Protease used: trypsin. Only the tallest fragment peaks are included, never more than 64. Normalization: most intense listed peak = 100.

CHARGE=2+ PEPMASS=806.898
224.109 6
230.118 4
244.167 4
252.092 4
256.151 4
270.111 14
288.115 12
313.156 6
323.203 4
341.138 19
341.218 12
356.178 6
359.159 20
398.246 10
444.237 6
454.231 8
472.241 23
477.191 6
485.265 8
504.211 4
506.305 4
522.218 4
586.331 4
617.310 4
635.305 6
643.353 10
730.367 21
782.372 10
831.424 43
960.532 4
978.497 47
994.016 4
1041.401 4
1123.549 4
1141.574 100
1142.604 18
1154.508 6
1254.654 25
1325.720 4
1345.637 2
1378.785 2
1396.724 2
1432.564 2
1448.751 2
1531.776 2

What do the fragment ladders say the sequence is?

The precursor appears at m/z 806.898 with charge 2+; its neutral mass is 1611.781 Da.

Reading the y ions from the C-terminus, with water plus a proton (19.018) as the start:
y2 244.167: +225.149 = possibly K + P (order not shown)
y3 341.218: +97.051 = P
y4 398.246: +57.028 = G
y5 485.265: +87.019 = S
y6 586.331: +101.066 = T
y7 643.353: +57.022 = G
y8 730.367: +87.014 = S
y9 831.424: +101.057 = T
y10 978.497: +147.073 = F
y11 1141.574: +163.077 = Y
y12 1254.654: +113.080 = L/I
y14 1396.724: +142.070 = perhaps A + A
How far from the last y ion to MH+? 216.06 = possibly D + T, or E + S (order not shown)

From a start of one proton (1.007), the b ions read from the N-terminal end:
b? 288.115: +287.108 = possibly T + W (order not shown)
b? 359.159: +71.044 = A
b? 472.241: +113.082 = L/I
b? 635.305: +163.064 = Y
b? 782.372: +147.067 = F

b 288.115 plus y 1396.724 differs from the neutral mass plus two protons by 71.04 = A

What the steps support is <216.06>AALYFTSGTSGP<225.149>; they leave the rest open. L is written for L/I.

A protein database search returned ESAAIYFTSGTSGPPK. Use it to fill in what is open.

The gap of 216.06 is ES, calculated 216.075.
The gap of 225.149 is PK, calculated 225.148.
The peptide's calculated mass is 1611.778 Da.

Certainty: high, 99%
Interpreted peaks: 1141.574 [y11], 978.497 [y10], 831.424 [y9], 1254.654 [y12], 472.241 [b5], 730.367 [y8], 359.159 [b4], 341.138 [b4-H2O], 270.111 [b3-H2O], 288.115 [b3], 341.218 [y3], 398.246 [y4], 643.353 [y7], 782.372 [b7], 485.265 [y5], 454.231 [b5-H2O], 635.305 [b6], 230.118 [internal SAA], 586.331 [y6], 617.310 [b6-H2O], 1123.549 [y11-H2O], 1325.720 [y13], 244.167 [y2], 1396.724 [y14]